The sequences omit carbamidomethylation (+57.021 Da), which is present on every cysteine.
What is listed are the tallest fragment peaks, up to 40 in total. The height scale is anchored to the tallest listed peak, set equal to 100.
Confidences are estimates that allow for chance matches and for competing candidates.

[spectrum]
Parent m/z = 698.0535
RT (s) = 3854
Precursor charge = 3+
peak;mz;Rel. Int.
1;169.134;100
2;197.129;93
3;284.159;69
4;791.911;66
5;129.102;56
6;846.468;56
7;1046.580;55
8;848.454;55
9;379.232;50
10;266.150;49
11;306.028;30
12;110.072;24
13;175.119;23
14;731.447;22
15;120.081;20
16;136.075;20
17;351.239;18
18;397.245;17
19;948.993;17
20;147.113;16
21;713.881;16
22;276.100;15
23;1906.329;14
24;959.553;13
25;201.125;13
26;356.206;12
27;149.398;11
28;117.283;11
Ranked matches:
  (+26)-VASLIGVEGGHSIDSSLGVLR [90%]
Mods: an acetaldehyde adduct on the N-terminus; Precursor mass error: +3.0 ppm; Intensity explained: 73%; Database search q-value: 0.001; Protein: Dipeptidase 1 (DPEP1, P16444); Position in protein: 134-154
Explained peaks:
imm H	110.072
a2	169.134
y1	175.119
b2	197.129
int. SL	201.125
b3-H2O	266.150
b3	284.159
b4-H2O	379.232
b4	397.245
y7	731.447
y16++	791.911
y8	846.468
y17++	848.454
y9	959.553
parent++	1046.580

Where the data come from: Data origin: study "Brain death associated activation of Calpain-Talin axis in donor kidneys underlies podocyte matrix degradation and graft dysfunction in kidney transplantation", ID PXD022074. The sample derives from Homo sapiens. Sample details: run type: fraction series; material: kidney cortex biopsy, pooled; fraction: gel slice 13. The digestion used trypsin. The instrument in this experiment was Q Exactive HF.